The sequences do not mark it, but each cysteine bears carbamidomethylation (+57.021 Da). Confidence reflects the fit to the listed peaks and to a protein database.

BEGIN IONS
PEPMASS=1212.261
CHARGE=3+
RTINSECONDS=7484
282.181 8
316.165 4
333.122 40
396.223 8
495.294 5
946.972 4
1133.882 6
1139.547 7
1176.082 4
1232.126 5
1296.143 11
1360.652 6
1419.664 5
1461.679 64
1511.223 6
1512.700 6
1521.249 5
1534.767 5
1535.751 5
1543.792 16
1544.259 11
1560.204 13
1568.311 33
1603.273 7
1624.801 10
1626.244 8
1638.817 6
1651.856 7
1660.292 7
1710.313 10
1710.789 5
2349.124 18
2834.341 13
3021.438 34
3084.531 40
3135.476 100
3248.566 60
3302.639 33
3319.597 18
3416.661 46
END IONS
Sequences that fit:
1) FAPALNVSDEEIATGLDRFALACERLQTGGVPCG [fairly confident]
Mods: only the fixed ones
Share of listed intensity explained: 70%
Backbone bonds with an ion: 11 of 33
Neutral mass: 3633.761 Da
Matched peaks: {"PAL internal": 282.181, "b3": 316.165, "y3": 333.122, "PALN internal": 396.223, "PALNV internal": 495.294, "y21^2+": 1139.547, "b24^2+": 1296.143, "y25^2+": 1360.652, "y27^2+": 1461.679, "y28^2+": 1511.223, "y30^2+": 1624.801, "y31^2+": 1660.292, "y22": 2349.124, "y28": 3021.438, "y29": 3135.476, "y30": 3248.566, "b31": 3302.639, "y31": 3319.597, "y32": 3416.661}

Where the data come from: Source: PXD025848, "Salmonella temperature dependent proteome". The biological source of the sample is Salmonella enterica subsp. enterica serovar Typhimurium str. 14028S. Sample conditions: strain: 14028s (NCTC 12023); genotype: wild type; material: whole cell lysate; treatment: growth temperature 20 °C; medium: LB medium. The protease here was trypsin. Measurements were performed with Q Exactive as the instrument.